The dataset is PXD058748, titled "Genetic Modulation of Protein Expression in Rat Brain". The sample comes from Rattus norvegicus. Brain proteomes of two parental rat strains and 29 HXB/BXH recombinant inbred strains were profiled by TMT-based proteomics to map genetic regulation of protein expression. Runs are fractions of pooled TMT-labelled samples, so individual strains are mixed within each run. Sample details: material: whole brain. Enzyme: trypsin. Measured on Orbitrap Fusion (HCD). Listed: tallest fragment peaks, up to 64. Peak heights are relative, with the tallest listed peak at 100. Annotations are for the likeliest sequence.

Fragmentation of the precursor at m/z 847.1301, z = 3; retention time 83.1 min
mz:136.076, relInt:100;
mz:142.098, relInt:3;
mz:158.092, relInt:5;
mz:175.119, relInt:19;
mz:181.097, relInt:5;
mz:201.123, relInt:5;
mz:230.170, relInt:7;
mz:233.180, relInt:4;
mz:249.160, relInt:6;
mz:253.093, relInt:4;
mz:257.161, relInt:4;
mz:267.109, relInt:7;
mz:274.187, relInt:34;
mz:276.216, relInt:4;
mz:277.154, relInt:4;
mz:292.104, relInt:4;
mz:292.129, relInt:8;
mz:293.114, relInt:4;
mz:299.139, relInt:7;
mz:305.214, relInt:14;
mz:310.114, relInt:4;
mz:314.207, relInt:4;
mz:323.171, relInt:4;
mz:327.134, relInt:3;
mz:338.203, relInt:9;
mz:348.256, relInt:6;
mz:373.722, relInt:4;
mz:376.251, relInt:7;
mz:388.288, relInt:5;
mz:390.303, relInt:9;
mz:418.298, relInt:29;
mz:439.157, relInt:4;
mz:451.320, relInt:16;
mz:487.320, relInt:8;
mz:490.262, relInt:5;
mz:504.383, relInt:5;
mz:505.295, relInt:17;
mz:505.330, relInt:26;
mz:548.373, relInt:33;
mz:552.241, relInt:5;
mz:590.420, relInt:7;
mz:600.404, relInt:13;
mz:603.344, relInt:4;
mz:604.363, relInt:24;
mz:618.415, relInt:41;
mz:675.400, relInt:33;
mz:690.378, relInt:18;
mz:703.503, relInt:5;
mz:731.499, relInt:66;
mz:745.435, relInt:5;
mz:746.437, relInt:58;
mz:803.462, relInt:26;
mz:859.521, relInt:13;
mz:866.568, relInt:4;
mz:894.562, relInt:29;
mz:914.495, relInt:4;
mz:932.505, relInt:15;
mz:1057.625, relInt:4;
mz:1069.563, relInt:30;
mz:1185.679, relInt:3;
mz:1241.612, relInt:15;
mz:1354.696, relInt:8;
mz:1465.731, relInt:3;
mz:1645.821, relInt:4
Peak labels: 175.119 y1+, 274.187 y2+, 490.262 y4+, 603.344 y5+, 690.378 y6+, 803.462 y7+, 932.505 y8+, 1069.563 y9+, 1241.612 y11+, 1354.696 y12+, 1645.821 y14+, 418.298 b1+, 505.330 b2+, 618.415 b3+, 731.499 b4+, 894.562 b5+, 1057.625 b6+, 1185.679 b7+, 158.092 y1-NH3+, 257.161 y2-NH3+, 914.495 y8-H2O+, 1465.731 y13-NH3+, 487.320 b2-H2O+, 600.404 b3-H2O+, 390.303 a1+, 590.420 a3+, 703.503 a4+, 866.568 a5+, 201.123 int. SI, 249.160 int. LY-CO, 253.093 int. DH, 267.109 int. HE, 277.154 int. LY, 292.129 int. YQ, 299.139 int. YY-CO, 310.114 int. GDH, 314.207 int. SIL, 327.134 int. YY, 439.157 int. GDHE, 136.076 immonium Y, 305.214 cleaved tag
First choice: [TMTpro]-ISILYYQLGDHELSLSEVR
How sure: 0.99
PTMs: a TMTpro tag on the N-terminus; Elemental formula: C109[13C]7H184N26[15N]2O35; Matched intensity: 69%; Backbone bonds with an ion: 16 of 18; Protein match: DnaJ homolog subfamily C member 3 (Dnajc3, Q9R0T3); Protein positions: 228-246; Protein's organism: Rattus norvegicus; Precursor neutral mass: 2538.368 Da; Order not shown by the fragments: G9-D10, S16-E17